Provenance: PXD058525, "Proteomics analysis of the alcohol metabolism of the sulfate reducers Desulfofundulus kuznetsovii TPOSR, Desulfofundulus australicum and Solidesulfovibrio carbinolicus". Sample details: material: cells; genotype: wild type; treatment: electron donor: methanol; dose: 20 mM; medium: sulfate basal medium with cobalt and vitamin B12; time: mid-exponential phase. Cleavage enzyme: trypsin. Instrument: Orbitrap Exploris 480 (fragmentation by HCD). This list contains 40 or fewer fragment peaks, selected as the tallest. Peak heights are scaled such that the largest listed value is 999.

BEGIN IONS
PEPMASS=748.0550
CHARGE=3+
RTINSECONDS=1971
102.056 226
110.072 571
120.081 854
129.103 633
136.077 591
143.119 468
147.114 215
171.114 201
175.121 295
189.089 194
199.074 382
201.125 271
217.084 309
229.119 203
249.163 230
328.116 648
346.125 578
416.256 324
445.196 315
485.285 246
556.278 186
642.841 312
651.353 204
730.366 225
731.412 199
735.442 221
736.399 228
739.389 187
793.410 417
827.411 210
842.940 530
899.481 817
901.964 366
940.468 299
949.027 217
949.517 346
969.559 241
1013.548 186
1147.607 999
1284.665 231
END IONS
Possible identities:
- DTEVLVDSVHPEWPGLHVGR, 90%
Elemental formula: C100H152N28O31
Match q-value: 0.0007
Protein: Ribosomal protein uS12 methylthiotransferase RimO (rimO, A0A4V0YQE2)
Position in protein: 372-391
Order not shown by the fragments: D1-T2, D7-V9, P11-W13, P14-G19
Peak assignments:
175.121 → y(1)
735.442 → y(7)
1147.607 → y(10)
1284.665 → y(11)
642.841 → y(11)++
793.410 → y(14)++
842.940 → y(15)++
899.481 → y(16)++
949.027 → y(17)++
1013.548 → y(18)++
217.084 → b(2)
346.125 → b(3)
445.196 → b(4)
199.074 → b(2)-H2O
328.116 → b(3)-H2O
940.468 → b(9)-H2O
189.089 → a(2)
143.119 → internal-GL-CO
171.114 → internal-GL
201.125 → internal-EV-CO
229.119 → internal-EV
102.056 → Imm-E
110.072 → Imm-H